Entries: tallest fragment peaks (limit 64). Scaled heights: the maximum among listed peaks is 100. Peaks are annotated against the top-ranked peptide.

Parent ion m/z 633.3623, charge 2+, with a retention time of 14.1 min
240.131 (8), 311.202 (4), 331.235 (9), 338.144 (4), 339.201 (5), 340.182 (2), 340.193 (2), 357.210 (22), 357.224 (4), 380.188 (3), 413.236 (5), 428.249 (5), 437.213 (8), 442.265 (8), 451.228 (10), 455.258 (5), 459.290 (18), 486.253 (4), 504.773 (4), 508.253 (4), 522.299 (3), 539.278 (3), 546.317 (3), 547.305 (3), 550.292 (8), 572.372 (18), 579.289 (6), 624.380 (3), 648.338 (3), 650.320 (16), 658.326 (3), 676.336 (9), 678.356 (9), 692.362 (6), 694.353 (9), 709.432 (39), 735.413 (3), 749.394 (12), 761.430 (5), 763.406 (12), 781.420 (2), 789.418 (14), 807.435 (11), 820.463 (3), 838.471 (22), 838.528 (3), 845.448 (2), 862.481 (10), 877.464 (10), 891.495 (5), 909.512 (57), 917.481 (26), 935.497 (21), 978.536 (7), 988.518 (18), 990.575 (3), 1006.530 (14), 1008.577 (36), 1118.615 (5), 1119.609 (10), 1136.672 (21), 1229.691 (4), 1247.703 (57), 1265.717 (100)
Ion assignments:
331.235	y3 +ALK
459.290	y4 +Q
572.372	y5 +I
709.432	y6 +H
838.471	y7 +E
909.512	y8 +A
455.258	y8²⁺
1008.577	y9 +V
1136.672	y10 +K
357.210	b3 +EKV
428.249	b4 +A
694.353	b6 +EH
807.435	b7 +I
935.497	b8 +Q
1006.530	b9 +A
1119.609	b10 +L
442.265	y4-NH3
820.463	y7-H2O
891.495	y8-H2O
990.575	y9-H2O
240.131	b2-H2O
339.201	b3-H2O
340.182	b3-NH3
539.278	b5-H2O
676.336	b6-H2O
789.418	b7-H2O
917.481	b8-H2O
988.518	b9-H2O
978.536	a9
1265.717	prec
338.144	int. AEH
380.188	int. EHI
437.213	int. VAEH
451.228	int. AEHI
508.253	int. EHIQ
Peptide call: EKVAEHIQALK
Conf.: 0.99
Mods: none | Elemental formula: C56H96N16O17 | Theoretical neutral mass: 1264.7139 Da | Measured neutral mass: 1264.710 Da | Order not fixed by the main ion series: none

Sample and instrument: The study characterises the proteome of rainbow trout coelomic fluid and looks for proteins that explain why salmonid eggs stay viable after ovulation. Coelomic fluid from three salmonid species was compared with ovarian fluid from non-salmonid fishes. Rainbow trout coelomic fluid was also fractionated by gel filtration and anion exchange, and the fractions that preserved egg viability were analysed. The protease used was trypsin. The peptides were measured on timsTOF Pro.